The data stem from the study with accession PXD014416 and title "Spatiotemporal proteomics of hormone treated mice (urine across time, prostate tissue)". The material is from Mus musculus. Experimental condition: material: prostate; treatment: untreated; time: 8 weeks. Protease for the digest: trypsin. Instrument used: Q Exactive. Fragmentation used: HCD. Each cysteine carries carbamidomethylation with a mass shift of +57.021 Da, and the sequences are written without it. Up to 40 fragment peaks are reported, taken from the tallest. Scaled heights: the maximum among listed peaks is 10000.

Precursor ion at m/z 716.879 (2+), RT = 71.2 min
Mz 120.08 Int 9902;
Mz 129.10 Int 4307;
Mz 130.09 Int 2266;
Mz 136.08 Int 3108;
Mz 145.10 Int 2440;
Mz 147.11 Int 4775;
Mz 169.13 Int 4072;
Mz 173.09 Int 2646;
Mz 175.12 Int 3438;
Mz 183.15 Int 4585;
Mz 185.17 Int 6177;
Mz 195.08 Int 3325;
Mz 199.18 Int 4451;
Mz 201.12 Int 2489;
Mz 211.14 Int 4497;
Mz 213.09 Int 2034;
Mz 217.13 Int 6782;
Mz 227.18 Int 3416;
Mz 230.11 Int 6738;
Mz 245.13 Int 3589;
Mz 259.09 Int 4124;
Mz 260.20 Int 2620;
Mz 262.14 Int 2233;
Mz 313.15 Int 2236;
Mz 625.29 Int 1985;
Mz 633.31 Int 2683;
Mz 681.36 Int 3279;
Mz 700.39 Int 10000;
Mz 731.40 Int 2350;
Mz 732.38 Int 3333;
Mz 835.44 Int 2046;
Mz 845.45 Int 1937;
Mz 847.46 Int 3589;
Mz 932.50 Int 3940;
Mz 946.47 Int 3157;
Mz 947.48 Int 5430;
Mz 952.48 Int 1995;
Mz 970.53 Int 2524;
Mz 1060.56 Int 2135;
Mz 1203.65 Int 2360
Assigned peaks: 147.11 -> y1, 260.20 -> y2, 633.31 -> y5, 732.38 -> y6, 845.45 -> y7, 932.50 -> y8, 1203.65 -> y11, 230.11 -> b2, 129.10 -> y1-H2O, 130.09 -> y1-NH3, 213.09 -> b2-NH3, 313.15 -> b3-H2O
Proposed peptide: TQTAVSIVEEDLK
ID confidence: high, 99%
Mods: none | Molecular formula: C61H105N15O24 | Calculated monoisotopic mass: 1431.7457 Da | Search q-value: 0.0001 | From protein: Transport and Golgi organization protein 1 homolog (Mia3, Q8BI84) | Species: Mus musculus | Order not fixed by the main ion series: T1-Q2, T3-V5, E9-D11